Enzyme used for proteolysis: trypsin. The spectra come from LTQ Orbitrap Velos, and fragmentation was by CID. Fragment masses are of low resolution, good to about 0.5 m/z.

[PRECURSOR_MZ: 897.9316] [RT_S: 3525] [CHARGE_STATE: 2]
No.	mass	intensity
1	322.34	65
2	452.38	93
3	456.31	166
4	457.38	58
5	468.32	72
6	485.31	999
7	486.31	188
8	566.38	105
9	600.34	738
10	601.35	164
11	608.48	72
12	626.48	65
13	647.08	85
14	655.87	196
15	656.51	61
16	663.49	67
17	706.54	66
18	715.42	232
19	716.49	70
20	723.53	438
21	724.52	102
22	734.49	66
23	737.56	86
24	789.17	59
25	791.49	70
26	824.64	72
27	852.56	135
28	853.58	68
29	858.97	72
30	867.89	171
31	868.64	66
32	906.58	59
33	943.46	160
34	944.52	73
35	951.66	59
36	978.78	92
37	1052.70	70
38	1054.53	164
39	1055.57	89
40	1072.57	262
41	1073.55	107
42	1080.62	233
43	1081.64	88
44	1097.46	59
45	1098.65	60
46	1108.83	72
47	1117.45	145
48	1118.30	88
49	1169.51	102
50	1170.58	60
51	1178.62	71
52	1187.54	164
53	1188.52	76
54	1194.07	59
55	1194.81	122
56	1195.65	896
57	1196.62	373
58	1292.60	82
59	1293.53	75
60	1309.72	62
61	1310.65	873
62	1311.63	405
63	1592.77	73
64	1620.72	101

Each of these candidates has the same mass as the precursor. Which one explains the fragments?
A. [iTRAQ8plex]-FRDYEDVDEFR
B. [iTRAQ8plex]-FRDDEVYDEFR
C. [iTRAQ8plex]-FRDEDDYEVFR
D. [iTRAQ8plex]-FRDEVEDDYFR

D.

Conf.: 0.99
Explained peaks:
322.34: y2+
452.38: b1+
468.32: y3-NH3+
485.31: y3+
486.31: y3+ M+1
600.34: y4+
601.35: y4+ M+1
608.48: b2+
655.87: b8++
663.49: y10-H2O++
706.54: b3-NH3+
715.42: y5+
716.49: y5+ M+1
723.53: b3+
724.52: b3+ M+1
737.56: b9++
824.64: a4+
852.56: b4+
853.58: b4+ M+1
943.46: y7+
944.52: y7+ M+1
951.66: b5+
1052.70: a6+
1054.53: y8-H2O+
1055.57: y8-H2O+ M+1
1072.57: y8+
1073.55: y8+ M+1
1080.62: b6+
1081.64: b6+ M+1
1169.51: y9-H2O+
1178.62: b7-NH3+
1187.54: y9+
1188.52: y9+ M+1
1195.65: b7+
1196.62: b7+ M+1
1292.60: b8-H2O+
1293.53: b8-H2O+ M+1
1310.65: b8+
1311.63: b8+ M+1
1592.77: a10+
1620.72: b10+